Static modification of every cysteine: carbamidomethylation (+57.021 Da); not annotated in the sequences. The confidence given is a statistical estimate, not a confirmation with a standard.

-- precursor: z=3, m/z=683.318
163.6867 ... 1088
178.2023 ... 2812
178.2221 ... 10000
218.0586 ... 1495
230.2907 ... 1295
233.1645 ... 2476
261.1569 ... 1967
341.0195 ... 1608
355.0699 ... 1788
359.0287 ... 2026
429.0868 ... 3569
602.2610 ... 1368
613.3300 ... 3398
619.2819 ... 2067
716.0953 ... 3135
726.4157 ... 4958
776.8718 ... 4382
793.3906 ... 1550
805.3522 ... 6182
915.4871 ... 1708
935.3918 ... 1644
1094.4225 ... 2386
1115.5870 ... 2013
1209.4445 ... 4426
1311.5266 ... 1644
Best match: LK[GG]EQLLDCEGEDGWNK
Confidence: strong, 90%
Alternatives: none
Modified residues: a diglycine remnant of ubiquitin on K2
Calculated mass: 2046.9317 Da
Matched intensity: 38%
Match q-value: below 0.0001
Precursor neutral mass: 2046.932 Da
Order taken from the database: L1-Q4, C8-E9, G10-E11, D12-W14, N15-K16
Peak annotations:
261.1569 → y2
619.2819 → y5
805.3522 → y7
1094.4225 → y9
1209.4445 → y10
613.3300 → b4
726.4157 → b5
602.2610 → y5-NH3

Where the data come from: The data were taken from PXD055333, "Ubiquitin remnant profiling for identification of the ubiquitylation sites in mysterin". Origin (species): Homo sapiens. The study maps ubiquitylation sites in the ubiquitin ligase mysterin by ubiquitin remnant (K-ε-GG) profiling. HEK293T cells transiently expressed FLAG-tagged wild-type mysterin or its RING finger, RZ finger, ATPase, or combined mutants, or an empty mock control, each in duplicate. Sample conditions: strain: HEK293T; material: cells; genotype: mysterin ATPase mutant (K2426A/K2775A) overexpression; extract: K-ε-GG ubiquitin remnant peptide enrichment. Cleaved with trypsin. Instrument and fragmentation method: Orbitrap Fusion Lumos, HCD.